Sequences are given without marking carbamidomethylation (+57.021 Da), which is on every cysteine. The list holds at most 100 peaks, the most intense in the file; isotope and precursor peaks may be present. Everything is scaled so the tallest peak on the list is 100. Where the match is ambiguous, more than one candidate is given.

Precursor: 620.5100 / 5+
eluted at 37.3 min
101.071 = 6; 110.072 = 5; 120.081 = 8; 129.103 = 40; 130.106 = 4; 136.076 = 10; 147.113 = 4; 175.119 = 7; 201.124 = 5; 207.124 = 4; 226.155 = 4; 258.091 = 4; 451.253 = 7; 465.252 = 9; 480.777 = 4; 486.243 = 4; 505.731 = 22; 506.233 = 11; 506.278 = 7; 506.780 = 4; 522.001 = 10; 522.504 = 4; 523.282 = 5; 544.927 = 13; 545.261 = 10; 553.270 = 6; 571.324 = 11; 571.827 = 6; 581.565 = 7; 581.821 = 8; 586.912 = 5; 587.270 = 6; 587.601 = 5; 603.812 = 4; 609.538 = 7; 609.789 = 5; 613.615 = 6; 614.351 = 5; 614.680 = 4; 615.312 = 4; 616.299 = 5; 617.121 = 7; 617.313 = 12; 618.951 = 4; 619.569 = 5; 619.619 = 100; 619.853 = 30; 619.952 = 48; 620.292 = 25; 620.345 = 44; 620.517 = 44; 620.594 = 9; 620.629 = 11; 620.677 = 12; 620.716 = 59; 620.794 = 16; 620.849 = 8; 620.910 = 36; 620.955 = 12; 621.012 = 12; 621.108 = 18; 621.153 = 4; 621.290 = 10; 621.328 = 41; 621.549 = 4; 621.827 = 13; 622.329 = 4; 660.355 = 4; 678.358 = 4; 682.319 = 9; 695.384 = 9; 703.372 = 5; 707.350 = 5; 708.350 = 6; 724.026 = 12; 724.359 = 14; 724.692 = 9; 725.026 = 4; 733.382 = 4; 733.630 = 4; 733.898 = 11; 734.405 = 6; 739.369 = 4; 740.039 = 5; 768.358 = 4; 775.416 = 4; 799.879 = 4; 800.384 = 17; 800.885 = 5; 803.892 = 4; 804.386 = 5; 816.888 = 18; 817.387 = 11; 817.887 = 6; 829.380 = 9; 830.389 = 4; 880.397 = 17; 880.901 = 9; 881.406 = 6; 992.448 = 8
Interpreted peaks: 620.517 prec^5, 816.888 y13^2, 724.359 y19^3 iso1, 544.927 y13^3, 724.026 y19^3, 817.387 y13^2 iso1, 733.898 b14^2, 136.076 imm. Y, 545.261 y13^3 iso1, 695.384 b6, 829.380 y6, 724.692 y19^3 iso2, 682.319 y5, 465.252 b8^2, 120.081 imm. F, 992.448 y7, 175.119 y1, 553.270 y4, 817.887 y13^2 iso2, 734.405 b14^2 iso1, 101.071 imm. Q, 110.072 imm. H, 830.389 y6 iso1, 768.358 y12^2, 725.026 y19^3 iso3, 775.416 b7-17, 678.358 b6-17, 660.355 b19^3
Candidate sequences:
1. LRPEAQPHPSAGPKPAESKQYFEQYSR	fairly confident
Monoisotopic mass: 3097.5370 Da
Explained intensity: 23%
Backbone bonds with an ion: 10 of 26
Species: Homo sapiens
Observed mass: 3097.514 Da
Order not shown by the fragments: L1-Q6, P7-H8, P9-K14, A16-K19, Q24-S26

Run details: The sample material stems from Homo sapiens. Conditions of this sample: strain: K562; material: cytoplasmic fraction; extract: total protein; method: nanoLC-MS/MS Q Exactive Plus, data-dependent; fraction: unfractionated. Enzymatic digestion was performed using trypsin. Fragmentation: HCD.